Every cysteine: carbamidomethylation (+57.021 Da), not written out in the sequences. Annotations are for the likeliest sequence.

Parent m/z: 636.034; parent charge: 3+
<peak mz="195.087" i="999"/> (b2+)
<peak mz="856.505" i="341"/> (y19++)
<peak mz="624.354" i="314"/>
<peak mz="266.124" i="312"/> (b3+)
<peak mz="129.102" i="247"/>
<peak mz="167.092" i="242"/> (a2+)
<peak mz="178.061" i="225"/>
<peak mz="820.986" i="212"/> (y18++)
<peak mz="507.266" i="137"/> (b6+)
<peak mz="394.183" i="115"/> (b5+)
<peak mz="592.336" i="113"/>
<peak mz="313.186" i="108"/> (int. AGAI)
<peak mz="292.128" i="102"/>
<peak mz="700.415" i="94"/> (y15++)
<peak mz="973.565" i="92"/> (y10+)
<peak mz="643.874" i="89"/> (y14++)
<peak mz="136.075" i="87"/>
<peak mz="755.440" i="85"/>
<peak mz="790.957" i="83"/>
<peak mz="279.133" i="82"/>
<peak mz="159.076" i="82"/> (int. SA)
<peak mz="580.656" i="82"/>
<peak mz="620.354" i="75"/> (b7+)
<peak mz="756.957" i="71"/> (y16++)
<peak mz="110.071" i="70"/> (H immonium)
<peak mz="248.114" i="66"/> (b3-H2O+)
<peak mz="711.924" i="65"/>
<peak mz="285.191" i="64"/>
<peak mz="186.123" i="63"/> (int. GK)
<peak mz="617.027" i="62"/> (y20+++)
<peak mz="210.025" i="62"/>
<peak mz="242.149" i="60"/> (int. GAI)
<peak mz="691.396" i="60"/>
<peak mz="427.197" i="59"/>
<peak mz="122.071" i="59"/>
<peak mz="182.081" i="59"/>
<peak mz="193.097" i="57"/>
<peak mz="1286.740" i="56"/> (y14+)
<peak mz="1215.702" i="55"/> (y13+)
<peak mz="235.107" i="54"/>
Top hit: GHAGAIIAGGKGGAKEKISAL, very likely
PTMs: none
Monoisotopic mass: 1905.0796 Da
Explained intensity: 63%
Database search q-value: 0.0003
Source protein: Succinate--CoA ligase [ADP/GDP-forming] subunit alpha, mitochondrial (SUCLG1, P53597)
Taxon: Homo sapiens
Neutral mass: 1905.080 Da
Peptide ends: one end was not made by the enzyme
Stretches of unproven order: G4-A5, G9-K11, G12-L21

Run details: Organism: Homo sapiens. The sample: material: prefrontal cortex, sarkosyl-insoluble filament extract; clinical group: FTLD-TDP type C; extract: sarkosyl-insoluble, chymotrypsin digest; fraction: 1. Peptides were generated by digestion with chymotrypsin. Mass spectrometer: Q Exactive Plus. Fragmentation method: HCD.